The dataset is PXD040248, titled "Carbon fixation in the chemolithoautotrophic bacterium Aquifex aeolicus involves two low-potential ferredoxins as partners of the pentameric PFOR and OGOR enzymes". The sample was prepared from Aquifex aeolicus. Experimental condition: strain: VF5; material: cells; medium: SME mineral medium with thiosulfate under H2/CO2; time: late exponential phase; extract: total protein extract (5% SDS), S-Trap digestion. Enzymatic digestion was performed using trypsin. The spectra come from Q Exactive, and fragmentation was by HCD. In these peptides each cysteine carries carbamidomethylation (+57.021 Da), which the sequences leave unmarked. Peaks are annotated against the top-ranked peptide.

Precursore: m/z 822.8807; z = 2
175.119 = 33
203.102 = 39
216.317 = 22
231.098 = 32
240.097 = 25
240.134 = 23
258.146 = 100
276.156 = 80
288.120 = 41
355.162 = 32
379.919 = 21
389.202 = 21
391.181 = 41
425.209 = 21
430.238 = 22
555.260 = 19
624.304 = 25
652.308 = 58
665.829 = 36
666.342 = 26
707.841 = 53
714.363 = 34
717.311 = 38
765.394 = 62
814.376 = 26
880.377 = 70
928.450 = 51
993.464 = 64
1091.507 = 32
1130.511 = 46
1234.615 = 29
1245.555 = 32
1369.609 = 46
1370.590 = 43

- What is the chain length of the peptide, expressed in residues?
  Length: 13 residues.

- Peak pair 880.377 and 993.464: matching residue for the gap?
  The gap amounts to 113.087; the matching residue is leucine or isoleucine (L/I) at residue mass 113.084.

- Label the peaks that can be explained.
  y2	276.16
y3	391.18
y5	717.31
y6	880.38
y7	993.46
y8	1130.51
y11(2+)	707.84
b2	231.10
b3	288.12
b6	652.31
b7	765.39
b8	928.45
b9	1091.51
b11	1369.61
y2-H2O	258.15
a2	203.10
parent-NH3(2+)	814.38

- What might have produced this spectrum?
  TEGLNHIYYYDEK
How sure: confident, 99%